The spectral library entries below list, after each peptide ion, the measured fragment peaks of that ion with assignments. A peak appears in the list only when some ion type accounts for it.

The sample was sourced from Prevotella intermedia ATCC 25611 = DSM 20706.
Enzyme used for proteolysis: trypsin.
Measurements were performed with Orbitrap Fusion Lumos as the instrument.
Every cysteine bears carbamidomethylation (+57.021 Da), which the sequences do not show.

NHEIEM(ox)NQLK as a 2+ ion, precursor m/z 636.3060
(129.102,21) y1-H2O+
(130.086,14) y1-NH3+
(147.113,21) y1+
(224.114,18) a2+
(235.083,53) b2-NH3+
(252.109,100) b2+
(260.197,12) y2+
(364.125,23) b3-NH3+
(381.152,44) b3+
(494.237,15) b4+
(502.299,9) y4+
(519.185,9) EM(ox)NQ internal
(547.284,18) y9-CH4SO++
(579.286,33) y9++
(604.308,33) prec-CH4SO++
(623.281,12) b5+
(627.794,38) prec-NH3++
(649.333,10) y5+
(714.378,14) y6-CH4SO+
(778.378,28) y6+
(827.462,28) y7-CH4SO+
(891.458,35) y7+
(956.508,38) y8-CH4SO+
(1002.490,12) y8-H2O+
(1012.416,13) b8+
(1020.504,43) y8+
P(correct): 0.99

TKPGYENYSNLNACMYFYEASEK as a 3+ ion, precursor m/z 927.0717
(120.080,10) immonium F
(129.102,100) y1-H2O+
(133.042,13) immonium C(cam)
(136.075,47) immonium Y
(147.112,15) y1+
(200.139,9) NL-CO internal
(212.139,15) b2-H2O+
(228.134,10) NL internal
(230.149,40) b2+
(276.155,10) y2+
(283.144,16) YF-CO internal
(292.078,12) CM internal
(293.113,12) YE internal
(311.139,15) YF internal
(318.145,11) PGY internal
(363.187,34) y3+
(434.224,44) y4+
(447.188,24) PGYE internal
(455.141,12) CMY internal
(561.231,20) PGYEN internal
(563.267,33) y5+
(724.295,23) PGYENY internal
(726.331,61) y6+
(873.400,83) y7+
(1036.463,96) y8+
(1040.467,12) b9+
(1136.491,12) b10-H2O+
(1154.513,41) b10+
(1167.504,59) y9+
(1267.593,18) b11+
(1327.535,41) y10+
(1398.571,30) y11+
(1452.678,10) b13+
(1512.616,21) y12+
P(correct): 0.99